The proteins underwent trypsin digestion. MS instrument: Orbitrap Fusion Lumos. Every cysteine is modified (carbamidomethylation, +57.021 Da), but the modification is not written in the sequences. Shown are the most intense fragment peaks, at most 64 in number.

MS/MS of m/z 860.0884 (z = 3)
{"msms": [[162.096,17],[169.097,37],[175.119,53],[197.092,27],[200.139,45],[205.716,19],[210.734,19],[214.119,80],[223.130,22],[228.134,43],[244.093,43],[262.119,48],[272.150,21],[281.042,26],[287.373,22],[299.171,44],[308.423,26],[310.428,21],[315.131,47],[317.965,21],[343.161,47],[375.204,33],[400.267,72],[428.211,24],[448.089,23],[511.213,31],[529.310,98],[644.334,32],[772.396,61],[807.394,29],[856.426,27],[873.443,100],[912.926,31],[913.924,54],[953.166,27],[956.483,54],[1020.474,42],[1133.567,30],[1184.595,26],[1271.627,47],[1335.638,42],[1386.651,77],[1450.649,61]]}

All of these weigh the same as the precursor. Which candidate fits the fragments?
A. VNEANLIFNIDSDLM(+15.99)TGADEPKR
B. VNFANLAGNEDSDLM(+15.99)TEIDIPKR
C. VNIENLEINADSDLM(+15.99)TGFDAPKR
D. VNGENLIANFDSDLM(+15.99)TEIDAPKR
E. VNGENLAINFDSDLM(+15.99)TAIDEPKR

Answer: A
Match counts for b and y ions: 12 for A, 3 for B, 3 for C, 3 for D and 5 for E.

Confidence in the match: 99%
Marked peaks:
- 873.443: y8
- 529.310: y4
- 214.119: b2
- 1386.651: y13-64
- 400.267: y3
- 772.396: y7
- 1450.649: y13
- 956.483: y9-64
- 175.119: y1
- 262.119: int. FN
- 343.161: b3
- 1271.627: y12-64
- 315.131: int. NEA
- 200.139: int. NL-28
- 299.171: int. ANL
- 244.093: int. NE
- 228.134: int. NL
- 1020.474: y9
- 375.204: int. IFN
- 644.334: y5
- 511.213: b5-17
- 912.926: y16^2
- 1133.567: y10
- 197.092: b2-17
- 1184.595: y11-64
- 428.211: int. EANL